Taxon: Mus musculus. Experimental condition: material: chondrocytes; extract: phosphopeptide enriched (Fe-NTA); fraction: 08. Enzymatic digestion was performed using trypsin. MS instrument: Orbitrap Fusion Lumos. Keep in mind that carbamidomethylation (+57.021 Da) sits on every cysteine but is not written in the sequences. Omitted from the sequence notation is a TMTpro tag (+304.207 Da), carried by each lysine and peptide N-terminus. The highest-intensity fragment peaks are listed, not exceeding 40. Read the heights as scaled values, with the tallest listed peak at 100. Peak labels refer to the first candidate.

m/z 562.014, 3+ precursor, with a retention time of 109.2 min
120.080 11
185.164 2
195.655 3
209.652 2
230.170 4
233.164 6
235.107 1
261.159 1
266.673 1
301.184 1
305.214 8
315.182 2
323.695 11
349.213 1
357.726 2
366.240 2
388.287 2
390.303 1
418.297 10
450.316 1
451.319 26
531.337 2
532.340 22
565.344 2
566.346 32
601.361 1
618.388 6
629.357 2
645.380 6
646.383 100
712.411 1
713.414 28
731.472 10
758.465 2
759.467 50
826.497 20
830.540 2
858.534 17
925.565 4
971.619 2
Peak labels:
- y1, 451.32
- y2, 566.35
- y3, 713.41
- y4, 826.50
- y5, 925.57
- b1, 418.30
- b2, 532.34
- b3, 646.38
- b4, 759.47
- b5, 858.53
- b6, 971.62
- b3-NH3, 629.36
- a1, 390.30
- a3, 618.39
- a4, 731.47
- a5, 830.54
- LF-CO internal, 233.16
- LF internal, 261.16
- imm(F), 120.08
- whole tag, 305.21
Top hit: LNNLVLFDK (99%)
Bonds covered: 8 of 8
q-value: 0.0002
Source protein: Small ribosomal subunit protein eS25 (Rps25, P62852)
Neutral mass: 1683.020 Da
Order taken from the database: none